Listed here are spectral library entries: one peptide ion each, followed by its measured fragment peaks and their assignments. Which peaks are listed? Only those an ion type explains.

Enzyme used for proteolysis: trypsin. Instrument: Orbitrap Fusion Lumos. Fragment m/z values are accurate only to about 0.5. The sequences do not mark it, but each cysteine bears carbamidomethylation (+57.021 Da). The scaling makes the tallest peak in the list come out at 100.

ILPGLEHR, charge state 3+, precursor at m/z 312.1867
[110.2,31] immonium H
[175.2,100] y1
[199.2,15] a2
[227.2,7] b2
[294.2,33] y2-H2O
[441.2,3] y3
[611.3,10] y5
Confidence: 98%

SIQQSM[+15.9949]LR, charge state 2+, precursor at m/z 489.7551
[173.1,100] a2
[175.1,8] y1
[201.1,17] b2
[288.2,9] y2
[329.3,6] b3
[380.7,34] y6-H2O²⁺
[389.8,3] y6²⁺
[435.3,5] y3
[457.4,2] b4
[522.3,27] y4
[523.3,2] y4+i
[632.5,2] y5-H2O
[633.4,4] y5-NH3
[650.4,31] y5
[651.4,1] y5+i
[761.4,10] y6-NH3
[778.4,41] y6
[779.3,2] y6+i
Confidence: 99%

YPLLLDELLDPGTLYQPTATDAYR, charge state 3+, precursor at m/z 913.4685
[136.1,33] immonium Y
[175.2,11] y1
[358.2,7] b6²⁺
[374.3,10] b3
[409.3,15] y3
[447.8,21] y8²⁺
[459.3,8] a4
[487.3,11] b4
[524.2,8] y4
[600.4,9] b5
[625.4,11] y5
[696.4,14] y6
[715.4,7] b6
[797.3,10] y7
[844.4,9] b7
[876.6,7] y8-H2O
[877.5,8] y8-NH3
[894.4,100] y8
[895.4,40] y8+i
[957.5,17] b8
[1005.5,10] y9-NH3
[1022.4,19] y9
[1023.5,8] y9+i
[1070.6,11] b9
[1185.6,35] y10
[1186.5,25] y10+i
Confidence: 99%